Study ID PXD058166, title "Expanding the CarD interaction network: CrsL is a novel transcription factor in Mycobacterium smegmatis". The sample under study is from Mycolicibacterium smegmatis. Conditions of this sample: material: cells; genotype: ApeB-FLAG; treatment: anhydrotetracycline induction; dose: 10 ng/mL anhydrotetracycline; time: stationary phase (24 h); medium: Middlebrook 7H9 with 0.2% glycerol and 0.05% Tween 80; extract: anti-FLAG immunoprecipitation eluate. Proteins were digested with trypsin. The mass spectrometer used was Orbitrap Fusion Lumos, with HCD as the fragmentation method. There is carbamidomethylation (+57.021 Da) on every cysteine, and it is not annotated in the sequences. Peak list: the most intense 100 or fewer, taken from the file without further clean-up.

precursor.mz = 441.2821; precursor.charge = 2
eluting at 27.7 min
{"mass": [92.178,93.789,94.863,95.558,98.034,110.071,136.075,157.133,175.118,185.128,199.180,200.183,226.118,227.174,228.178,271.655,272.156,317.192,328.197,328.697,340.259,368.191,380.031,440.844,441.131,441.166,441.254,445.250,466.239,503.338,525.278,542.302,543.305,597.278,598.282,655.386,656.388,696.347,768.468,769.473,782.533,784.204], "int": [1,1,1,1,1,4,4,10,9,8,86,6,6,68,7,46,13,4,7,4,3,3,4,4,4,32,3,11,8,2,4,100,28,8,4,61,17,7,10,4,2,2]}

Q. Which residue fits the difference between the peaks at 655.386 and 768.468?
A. A difference of 113.082 is observed; it matches leucine or isoleucine (L/I), residue mass 113.084.

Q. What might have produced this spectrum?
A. IILPQAAR - 0.99

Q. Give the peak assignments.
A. 175.12: y1, 199.18: a2, 200.18: a2 13C, 226.12: internal-PQ, 227.17: b2, 228.18: b2 13C, 271.66: y5++, 272.16: y5++ 13C, 317.19: y3, 328.20: y6++, 328.70: y6++ 13C, 340.26: b3, 368.19: internal-PQAA, 445.25: y4, 525.28: y5-NH3, 542.30: y5, 543.31: y5 13C, 655.39: y6, 656.39: y6 13C, 768.47: y7, 769.47: y7 13C

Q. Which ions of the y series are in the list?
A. y1, y3, y4, y5, y6 and y7.

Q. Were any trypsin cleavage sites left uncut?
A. No missed sites.